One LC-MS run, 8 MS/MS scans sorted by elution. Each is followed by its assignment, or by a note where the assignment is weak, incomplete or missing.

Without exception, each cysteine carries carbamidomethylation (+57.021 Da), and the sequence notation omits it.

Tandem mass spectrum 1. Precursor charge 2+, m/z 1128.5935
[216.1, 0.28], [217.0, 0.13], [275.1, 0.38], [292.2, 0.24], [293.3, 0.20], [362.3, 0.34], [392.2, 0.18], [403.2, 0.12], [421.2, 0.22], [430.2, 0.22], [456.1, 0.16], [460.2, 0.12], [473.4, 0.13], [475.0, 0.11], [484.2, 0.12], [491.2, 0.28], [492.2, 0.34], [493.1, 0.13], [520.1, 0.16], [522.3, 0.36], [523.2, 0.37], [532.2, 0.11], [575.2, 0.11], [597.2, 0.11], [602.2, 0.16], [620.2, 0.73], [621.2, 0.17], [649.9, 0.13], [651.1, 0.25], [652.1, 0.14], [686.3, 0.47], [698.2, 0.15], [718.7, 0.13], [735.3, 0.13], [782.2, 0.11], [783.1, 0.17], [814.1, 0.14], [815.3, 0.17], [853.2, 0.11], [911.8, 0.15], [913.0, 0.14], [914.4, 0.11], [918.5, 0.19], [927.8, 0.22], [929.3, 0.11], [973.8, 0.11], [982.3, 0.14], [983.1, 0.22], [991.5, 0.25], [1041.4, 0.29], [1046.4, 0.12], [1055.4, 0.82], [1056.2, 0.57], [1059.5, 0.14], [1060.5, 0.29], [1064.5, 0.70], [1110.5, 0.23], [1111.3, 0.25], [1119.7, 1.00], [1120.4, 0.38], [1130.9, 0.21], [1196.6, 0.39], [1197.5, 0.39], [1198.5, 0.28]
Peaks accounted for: {"275.1": "y2 +KK", "362.3": "y3 +S", "491.2": "y4 +E", "620.2": "y5 +E", "735.3": "y6 +D", "1059.5": "y9 +PNI", "1064.5": "y17++", "292.2": "b2 +KY", "421.2": "b3 +E", "520.1": "b4 +V", "651.1": "b5 +M", "814.1": "b6 +Y", "1196.6": "b9 +IIR", "602.2": "y5-H2O", "1041.4": "y9-H2O", "403.2": "b3-H2O", "492.2": "a4", "621.2": "y5 isotope"}
Proposed peptide: KYEVMYIIRPNIDEESKK isolated at M+1
Certainty: good, 90%
Competing matches: KYEVMYIIRPN[Deamidated]IDEESKK (speculative, 5%)
A deamidated peptide is hard to tell from a heavier isotope of the unmodified one.
Chemical formula: C101H163N25O31S
From protein: Small ribosomal subunit protein bS6 (rpsF, P21468)

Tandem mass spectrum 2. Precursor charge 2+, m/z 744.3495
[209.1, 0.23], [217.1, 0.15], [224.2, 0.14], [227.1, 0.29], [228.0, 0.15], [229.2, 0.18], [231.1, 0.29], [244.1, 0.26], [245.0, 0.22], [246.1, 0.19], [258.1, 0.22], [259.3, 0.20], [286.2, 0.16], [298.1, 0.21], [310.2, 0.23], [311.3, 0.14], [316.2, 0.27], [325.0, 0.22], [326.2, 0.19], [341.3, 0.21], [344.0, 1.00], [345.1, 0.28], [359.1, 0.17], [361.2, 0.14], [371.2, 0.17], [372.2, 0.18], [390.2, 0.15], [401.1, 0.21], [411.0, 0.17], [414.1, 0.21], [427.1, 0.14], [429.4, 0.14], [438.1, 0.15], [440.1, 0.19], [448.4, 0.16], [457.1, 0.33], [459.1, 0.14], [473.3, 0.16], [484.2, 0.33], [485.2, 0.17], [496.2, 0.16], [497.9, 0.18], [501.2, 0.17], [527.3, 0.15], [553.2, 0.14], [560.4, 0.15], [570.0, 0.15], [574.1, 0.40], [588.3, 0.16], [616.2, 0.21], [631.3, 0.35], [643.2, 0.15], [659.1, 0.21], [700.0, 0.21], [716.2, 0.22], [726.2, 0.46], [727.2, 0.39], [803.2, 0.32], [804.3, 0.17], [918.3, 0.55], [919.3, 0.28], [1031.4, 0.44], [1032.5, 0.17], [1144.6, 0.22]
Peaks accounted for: {"310.2": "y2 +YK", "473.3": "y3 +Y", "574.1": "y4 +T", "803.2": "y7 +GGN[Deamidated]", "918.3": "y8 +D", "1031.4": "y9 +I", "1144.6": "y10 +L", "231.1": "b2 +DD", "344.0": "b3 +I", "457.1": "b4 +L", "316.2": "a3", "804.3": "y7 isotope", "919.3": "y8 isotope", "1032.5": "y9 isotope"}
Proposed peptide: DDILIDGGN[Deamidated]TYYK
Certainty: good, 95%
Chemical formula: C66H98N14O25
From protein: 6-phosphogluconate dehydrogenase, NADP(+)-dependent, decarboxylating (gndA, P80859)

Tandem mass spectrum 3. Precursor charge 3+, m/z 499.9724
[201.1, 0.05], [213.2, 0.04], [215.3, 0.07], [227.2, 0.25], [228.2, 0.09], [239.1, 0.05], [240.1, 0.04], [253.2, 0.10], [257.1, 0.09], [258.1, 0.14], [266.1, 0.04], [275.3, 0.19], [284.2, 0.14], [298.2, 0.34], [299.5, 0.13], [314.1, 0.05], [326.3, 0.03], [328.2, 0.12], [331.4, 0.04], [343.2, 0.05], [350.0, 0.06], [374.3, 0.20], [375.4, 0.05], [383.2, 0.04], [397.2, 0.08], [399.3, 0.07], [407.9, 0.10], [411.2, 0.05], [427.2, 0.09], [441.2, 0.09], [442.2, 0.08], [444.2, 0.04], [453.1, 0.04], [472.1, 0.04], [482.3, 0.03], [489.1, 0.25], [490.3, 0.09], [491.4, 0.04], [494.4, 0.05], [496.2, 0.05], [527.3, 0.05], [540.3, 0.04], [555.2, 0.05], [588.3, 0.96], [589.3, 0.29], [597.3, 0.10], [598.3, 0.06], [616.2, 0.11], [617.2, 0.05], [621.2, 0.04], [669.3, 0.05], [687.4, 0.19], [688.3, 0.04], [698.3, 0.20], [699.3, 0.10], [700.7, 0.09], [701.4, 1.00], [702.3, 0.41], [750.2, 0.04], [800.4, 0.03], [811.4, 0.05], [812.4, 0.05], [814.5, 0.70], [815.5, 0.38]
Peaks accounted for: {"284.2": "y2 +HK", "397.2": "y3 +L", "496.2": "y4 +V", "597.3": "y5 +T", "698.3": "y6 +T", "811.4": "y7 +I", "444.2": "b4", "616.2": "b6 +TA", "687.4": "b7 +A", "800.4": "b8 +I", "266.1": "y2-H2O", "314.1": "b3-NH3", "427.2": "b4-NH3", "527.3": "b5-H2O", "617.2": "b6 isotope", "688.3": "b7 isotope", "699.3": "y6 isotope"}
Proposed peptide: KTTLTAAITTVLHK
Certainty: good, 90%
Chemical formula: C67H120N18O20
From protein: Elongation factor Tu (tuf, P33166)

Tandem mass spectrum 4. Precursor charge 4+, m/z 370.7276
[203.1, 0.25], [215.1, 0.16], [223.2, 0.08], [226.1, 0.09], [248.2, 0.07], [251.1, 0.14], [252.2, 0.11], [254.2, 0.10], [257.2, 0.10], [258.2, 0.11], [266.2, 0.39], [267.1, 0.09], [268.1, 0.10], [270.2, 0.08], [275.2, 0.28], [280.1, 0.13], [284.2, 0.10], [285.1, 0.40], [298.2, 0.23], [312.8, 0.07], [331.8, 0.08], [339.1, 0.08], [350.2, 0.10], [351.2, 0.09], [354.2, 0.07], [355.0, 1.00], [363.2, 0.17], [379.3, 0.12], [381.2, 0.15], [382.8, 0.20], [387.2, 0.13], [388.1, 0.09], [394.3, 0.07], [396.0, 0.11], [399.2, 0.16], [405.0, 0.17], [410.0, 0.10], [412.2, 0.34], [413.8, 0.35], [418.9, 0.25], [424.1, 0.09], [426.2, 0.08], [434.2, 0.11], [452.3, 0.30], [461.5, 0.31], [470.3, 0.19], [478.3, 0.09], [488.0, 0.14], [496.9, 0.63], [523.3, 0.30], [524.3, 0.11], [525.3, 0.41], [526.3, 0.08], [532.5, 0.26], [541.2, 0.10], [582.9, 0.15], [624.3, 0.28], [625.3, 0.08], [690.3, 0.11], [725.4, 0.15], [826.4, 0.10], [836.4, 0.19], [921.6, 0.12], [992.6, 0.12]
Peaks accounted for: none
Proposed peptide: no peptide assigned

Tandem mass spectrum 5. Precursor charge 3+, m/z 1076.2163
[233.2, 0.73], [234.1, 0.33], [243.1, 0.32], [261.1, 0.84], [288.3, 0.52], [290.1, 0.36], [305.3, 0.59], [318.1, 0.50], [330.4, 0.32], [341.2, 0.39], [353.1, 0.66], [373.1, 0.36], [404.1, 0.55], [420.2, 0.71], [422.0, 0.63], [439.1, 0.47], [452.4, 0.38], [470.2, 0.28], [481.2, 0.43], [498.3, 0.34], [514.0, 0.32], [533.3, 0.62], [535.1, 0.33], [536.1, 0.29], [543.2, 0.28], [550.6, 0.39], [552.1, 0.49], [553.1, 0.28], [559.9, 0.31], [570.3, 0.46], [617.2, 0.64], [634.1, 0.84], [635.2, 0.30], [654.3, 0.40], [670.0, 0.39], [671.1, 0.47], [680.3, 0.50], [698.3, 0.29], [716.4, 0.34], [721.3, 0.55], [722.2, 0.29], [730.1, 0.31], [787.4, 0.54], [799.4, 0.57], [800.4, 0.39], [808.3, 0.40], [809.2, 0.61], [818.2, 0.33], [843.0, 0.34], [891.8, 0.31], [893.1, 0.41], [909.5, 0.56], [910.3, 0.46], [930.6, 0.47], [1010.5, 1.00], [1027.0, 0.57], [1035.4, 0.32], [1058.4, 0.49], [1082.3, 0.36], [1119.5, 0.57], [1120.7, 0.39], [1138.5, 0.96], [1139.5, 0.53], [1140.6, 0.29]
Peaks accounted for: {"234.1": "y2 +SK", "305.3": "y3 +A", "420.2": "y4 +D", "533.3": "y5 +I", "721.3": "y7 +ST", "808.3": "y8 +S", "909.5": "y9 +T", "1010.5": "y10 +T", "1138.5": "y12 +GA", "570.3": "b6", "698.3": "b7 +K", "809.2": "b15++", "722.2": "y7 isotope", "1139.5": "y12 isotope"}
Proposed peptide: QPGSSIKPLLDYGPYIEQTGATTSSTIDASK isolated at M+1
Certainty: good, 90%
Chemical formula: C141H225N35O51
From protein: Penicillin-binding protein 4 (pbpD, P40750)

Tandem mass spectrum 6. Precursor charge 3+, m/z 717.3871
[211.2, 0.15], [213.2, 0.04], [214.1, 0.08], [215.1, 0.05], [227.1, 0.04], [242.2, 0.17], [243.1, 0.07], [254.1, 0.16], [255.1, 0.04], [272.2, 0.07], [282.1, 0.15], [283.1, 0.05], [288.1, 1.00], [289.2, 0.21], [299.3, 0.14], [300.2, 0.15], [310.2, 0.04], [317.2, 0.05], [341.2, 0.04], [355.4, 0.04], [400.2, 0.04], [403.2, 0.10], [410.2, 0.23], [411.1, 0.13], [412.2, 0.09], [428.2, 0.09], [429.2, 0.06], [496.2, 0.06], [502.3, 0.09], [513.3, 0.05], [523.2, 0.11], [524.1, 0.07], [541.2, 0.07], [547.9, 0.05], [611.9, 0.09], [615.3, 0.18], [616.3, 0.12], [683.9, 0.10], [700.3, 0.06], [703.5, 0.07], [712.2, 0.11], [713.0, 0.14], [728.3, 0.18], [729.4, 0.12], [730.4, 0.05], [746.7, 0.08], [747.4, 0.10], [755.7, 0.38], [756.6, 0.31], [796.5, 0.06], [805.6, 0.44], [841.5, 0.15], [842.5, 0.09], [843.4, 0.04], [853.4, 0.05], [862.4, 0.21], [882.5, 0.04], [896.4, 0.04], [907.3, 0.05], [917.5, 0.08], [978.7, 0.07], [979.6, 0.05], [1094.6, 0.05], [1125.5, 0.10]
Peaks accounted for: {"288.1": "y2 +LR", "403.2": "y3 +D", "502.3": "y4 +V", "615.3": "y5 +L", "728.3": "y6 +I", "978.7": "y8 +HL", "683.9": "y12++", "755.7": "y14++ +SG", "805.6": "y15++ +V", "862.4": "y16++ +L", "300.2": "b3 +EGI", "428.2": "b4 +Q", "541.2": "b5 +L", "282.1": "b3-H2O", "410.2": "b4-H2O", "523.2": "b5-H2O", "272.2": "a3", "400.2": "a4", "513.3": "a5", "712.2": "b14++ or y13++", "841.5": "y7 or b9", "979.6": "y8 isotope"}
Proposed peptide: EGIQLVSGGTDN[Deamidated]HLILVDLR
Certainty: fair, 80%
Competing matches: anything else (speculative, 20%)

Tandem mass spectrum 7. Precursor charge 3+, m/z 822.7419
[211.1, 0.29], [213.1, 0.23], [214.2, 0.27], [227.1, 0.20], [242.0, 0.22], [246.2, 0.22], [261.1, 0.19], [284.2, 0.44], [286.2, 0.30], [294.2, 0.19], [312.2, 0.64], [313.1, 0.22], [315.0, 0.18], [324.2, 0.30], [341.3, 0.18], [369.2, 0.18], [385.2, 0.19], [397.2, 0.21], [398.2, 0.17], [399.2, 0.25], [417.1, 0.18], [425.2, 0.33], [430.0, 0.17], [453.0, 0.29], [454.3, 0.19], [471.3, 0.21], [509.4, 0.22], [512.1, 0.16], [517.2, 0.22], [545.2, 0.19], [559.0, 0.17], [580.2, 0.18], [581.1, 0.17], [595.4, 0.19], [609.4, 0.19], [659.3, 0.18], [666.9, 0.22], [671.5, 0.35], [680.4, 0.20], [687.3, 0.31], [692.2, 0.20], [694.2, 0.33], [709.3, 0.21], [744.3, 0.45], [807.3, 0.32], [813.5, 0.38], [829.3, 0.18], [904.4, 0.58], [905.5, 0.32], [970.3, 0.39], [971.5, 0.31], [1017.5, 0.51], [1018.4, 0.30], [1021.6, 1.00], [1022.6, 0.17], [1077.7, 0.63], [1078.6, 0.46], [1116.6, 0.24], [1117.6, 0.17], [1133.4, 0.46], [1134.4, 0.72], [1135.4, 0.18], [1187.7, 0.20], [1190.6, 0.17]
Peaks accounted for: {"246.2": "y2 +VK", "430.0": "y4 +AL", "517.2": "y5 +S", "687.3": "y7 +GL", "744.3": "y8 +G", "904.4": "y9 +C", "1017.5": "y10 +L", "509.4": "y10++", "1116.6": "y11 +V", "559.0": "y11++", "1187.7": "y12 +A", "1133.4": "b10-H2O", "666.9": "b12-H2O++", "905.5": "y9 isotope", "1018.4": "y10 isotope", "1117.6": "y11 isotope"}
Proposed peptide: EETETDLFGEQAVLCGGLSALVK
Certainty: fair, 80%
Competing matches: anything else (speculative, 20%)

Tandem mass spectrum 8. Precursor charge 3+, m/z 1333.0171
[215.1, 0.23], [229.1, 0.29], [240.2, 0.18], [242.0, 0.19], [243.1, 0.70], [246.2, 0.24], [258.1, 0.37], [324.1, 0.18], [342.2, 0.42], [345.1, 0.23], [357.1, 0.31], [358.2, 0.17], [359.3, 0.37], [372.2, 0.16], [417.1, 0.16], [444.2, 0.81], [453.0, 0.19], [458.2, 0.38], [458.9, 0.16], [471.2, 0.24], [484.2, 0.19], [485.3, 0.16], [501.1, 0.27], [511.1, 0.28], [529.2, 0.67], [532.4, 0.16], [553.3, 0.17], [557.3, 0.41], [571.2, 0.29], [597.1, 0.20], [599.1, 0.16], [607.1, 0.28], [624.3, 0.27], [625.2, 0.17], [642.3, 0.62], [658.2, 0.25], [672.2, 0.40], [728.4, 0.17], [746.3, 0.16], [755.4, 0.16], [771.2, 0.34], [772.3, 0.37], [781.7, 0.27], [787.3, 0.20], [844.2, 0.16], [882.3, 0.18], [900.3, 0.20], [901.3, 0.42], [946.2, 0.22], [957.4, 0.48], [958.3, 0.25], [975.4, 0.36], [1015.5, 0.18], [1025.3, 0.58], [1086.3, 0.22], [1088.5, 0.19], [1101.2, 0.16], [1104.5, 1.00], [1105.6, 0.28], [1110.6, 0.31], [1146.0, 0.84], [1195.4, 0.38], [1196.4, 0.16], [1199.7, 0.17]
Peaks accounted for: {"444.2": "y4", "607.1": "y5 +Y", "946.2": "y19++", "1025.3": "y21++ +GT", "1146.0": "y24++ +AGI", "1195.4": "y25++ +V", "243.1": "b2 +EI", "342.2": "b3 +V", "471.2": "b4 +E", "599.1": "b5 +Q", "746.3": "b6 +F", "324.1": "b3-H2O", "728.4": "b6-H2O", "900.3": "b8-H2O", "1015.5": "b9-H2O", "215.1": "a2"}
Proposed peptide: EIVEQFGDDQLDAFVAGIGTGGTITGAGEVLKEAYPSIK isolated at M+1
Certainty: good, 90%
Chemical formula: C178H279N43O61
From protein: Cysteine synthase (cysK, P37887)

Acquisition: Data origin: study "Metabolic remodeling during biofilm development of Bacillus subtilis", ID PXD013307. Sample species: Bacillus subtilis subsp. subtilis NCIB 3610 = ATCC 6051 = DSM 10. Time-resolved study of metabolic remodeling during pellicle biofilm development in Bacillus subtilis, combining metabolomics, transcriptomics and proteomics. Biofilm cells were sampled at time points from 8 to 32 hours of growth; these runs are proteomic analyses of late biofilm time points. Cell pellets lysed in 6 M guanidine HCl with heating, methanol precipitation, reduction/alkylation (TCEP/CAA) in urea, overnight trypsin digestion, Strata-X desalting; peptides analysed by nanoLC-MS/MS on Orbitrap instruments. Sample conditions: strain: NCIB 3610; material: pellicle biofilm cells; time: 32 h. enzyme=trypsin. Fragmentation was done with HCD. Low-resolution MS/MS; allow 0.5 m/z on fragment masses.